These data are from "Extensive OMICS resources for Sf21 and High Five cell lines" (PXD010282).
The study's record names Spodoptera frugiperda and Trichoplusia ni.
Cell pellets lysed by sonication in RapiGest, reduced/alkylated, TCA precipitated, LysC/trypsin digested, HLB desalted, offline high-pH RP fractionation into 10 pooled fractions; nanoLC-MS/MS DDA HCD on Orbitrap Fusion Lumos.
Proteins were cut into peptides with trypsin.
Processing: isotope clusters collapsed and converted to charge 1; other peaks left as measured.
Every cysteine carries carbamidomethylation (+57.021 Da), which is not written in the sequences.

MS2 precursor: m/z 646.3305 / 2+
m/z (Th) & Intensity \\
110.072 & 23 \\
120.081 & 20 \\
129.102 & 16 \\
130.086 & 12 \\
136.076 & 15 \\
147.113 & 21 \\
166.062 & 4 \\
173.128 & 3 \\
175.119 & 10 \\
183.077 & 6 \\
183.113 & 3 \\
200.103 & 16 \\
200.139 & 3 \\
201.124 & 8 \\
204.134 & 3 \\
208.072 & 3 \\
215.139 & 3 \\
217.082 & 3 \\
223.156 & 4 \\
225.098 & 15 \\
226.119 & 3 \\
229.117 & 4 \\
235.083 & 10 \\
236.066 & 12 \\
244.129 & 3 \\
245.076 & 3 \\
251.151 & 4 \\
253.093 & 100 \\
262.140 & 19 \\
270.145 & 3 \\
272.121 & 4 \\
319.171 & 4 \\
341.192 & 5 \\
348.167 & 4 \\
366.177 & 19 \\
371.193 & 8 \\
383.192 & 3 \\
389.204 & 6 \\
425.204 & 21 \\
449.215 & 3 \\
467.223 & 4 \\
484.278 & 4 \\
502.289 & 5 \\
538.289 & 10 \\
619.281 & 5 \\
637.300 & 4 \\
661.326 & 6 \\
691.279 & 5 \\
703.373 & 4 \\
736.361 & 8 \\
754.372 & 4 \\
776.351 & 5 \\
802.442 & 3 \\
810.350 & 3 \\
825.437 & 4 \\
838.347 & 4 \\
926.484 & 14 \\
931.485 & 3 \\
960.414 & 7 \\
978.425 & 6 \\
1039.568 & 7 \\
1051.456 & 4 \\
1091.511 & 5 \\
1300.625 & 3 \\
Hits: {"DHITSTVIYDK": "99%"}
Elemental formula: C57H90N14O20
Calculated monoisotopic mass: 1290.6456 Da
Mass error: +0.7 ppm
Intensity explained: 66%
Cleavages seen: 7 of 10
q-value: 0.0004
Measured neutral mass: 1290.646 Da
Annotation: 253.093 [b2], 110.072 [Imm-H], 147.113 [y1], 425.204 [y3], 262.140 [y2], 366.177 [b3], 129.102 [y1-H2O], 225.098 [a2], 136.076 [Imm-Y], 926.484 [y8], 130.086 [y1-NH3], 235.083 [b2-H2O], 538.289 [y4], 201.124 [int(TV)], 736.361 [b7-H2O], 1039.568 [y9], 389.204 [int(TSTV)], 348.167 [b3-H2O], 637.300 [b6-H2O], 825.437 [y7], 223.156 [int(HI-CO)], 467.223 [b4], 251.151 [int(HI)], 754.372 [b7], 244.129 [y2-H2O], 173.128 [int(TV-CO)], 215.139 [int(IT)], 449.215 [b4-H2O], 183.113 [int(TV-H2O)]